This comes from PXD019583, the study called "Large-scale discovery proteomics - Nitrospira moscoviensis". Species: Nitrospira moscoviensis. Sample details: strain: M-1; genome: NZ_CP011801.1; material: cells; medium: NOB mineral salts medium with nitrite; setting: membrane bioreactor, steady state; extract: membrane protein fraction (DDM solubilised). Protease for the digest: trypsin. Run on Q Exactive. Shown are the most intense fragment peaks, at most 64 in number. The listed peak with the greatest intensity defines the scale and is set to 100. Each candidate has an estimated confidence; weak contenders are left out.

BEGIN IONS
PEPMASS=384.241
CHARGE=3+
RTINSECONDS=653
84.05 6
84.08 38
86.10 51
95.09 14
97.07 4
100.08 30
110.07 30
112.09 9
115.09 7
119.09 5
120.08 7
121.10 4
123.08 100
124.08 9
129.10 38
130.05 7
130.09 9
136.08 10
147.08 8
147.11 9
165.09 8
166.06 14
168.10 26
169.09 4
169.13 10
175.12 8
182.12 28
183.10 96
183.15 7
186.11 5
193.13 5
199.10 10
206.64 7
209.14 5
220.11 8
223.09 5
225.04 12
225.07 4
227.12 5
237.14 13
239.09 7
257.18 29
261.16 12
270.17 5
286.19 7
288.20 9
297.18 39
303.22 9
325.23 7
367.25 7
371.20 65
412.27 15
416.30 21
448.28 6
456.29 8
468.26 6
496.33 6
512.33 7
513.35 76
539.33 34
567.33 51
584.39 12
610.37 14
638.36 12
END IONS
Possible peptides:
  (+27.99)-VSRPVAPIRK (80%)
  anything else (20%)
Neutral mass: 1149.701 Da
Annotated peaks: y1 147.11 | y2 303.22 | y3 416.30 | y4 513.35 | y4(2+) 257.18 | y5 584.39 | y9(2+) 512.33 | b3 371.20 | b4 468.26 | b5 567.33 | b6 638.36 | y1-18 129.10 | y1-17 130.09 | y2-17 286.19 | y4-17 496.33 | a1 100.08 | a5 539.33 | a6 610.37 | internal PIR 367.25 | imm. K-17 84.08 | imm. L/I 86.10 | imm. R-17 112.09